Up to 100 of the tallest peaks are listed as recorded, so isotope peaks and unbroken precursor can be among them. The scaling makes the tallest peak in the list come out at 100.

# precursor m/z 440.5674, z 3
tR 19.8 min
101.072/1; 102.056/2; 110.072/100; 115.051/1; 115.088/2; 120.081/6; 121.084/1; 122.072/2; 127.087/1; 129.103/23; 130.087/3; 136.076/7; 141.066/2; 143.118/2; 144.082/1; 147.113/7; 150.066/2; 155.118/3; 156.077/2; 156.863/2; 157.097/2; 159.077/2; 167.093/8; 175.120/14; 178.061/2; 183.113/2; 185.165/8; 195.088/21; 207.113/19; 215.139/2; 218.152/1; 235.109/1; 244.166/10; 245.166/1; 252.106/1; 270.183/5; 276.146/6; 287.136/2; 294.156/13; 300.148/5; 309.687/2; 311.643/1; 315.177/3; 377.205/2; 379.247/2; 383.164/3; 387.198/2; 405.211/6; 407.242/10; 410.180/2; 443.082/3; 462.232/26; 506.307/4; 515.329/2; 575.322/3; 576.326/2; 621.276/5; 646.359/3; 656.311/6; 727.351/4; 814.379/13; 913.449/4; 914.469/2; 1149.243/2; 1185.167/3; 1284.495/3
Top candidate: HGVLVSAGHGTER
Confidence in the match: 99%
Mods: none
Formula: C55H90N20O18
Calculated monoisotopic mass: 1318.6742 Da
Intensity explained: 68%
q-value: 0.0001
Observed mass: 1318.680 Da
Residues whose order the peaks leave open: H1-G2, T11-E12
Peak identities: 102.056 E immonium | 110.072 H immonium | 129.103 internal GV-CO | 141.066 internal SA-H2O | 157.097 internal GV | 159.077 internal SA | 167.093 a2 | 175.120 y1 | 195.088 b2 | 270.183 internal GVL | 276.146 b3-H2O | 287.136 y2-NH3 | 294.156 b3 | 300.148 y5++ | 379.247 a4 | 387.198 y3-H2O | 405.211 y3 | 407.242 b4 | 462.232 y4 | 506.307 b5 | 656.311 y6 | 727.351 y7 | 814.379 y8 | 913.449 y9

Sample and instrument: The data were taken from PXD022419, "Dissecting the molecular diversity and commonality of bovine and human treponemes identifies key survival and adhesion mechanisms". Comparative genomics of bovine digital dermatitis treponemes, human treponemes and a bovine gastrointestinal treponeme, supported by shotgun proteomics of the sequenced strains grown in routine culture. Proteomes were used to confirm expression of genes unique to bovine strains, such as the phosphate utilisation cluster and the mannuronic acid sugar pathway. Conditions of this sample: organism: Treponema sp. T19; material: cell pellet. Proteins were cut into peptides with trypsin. Acquisition was done on Q Exactive.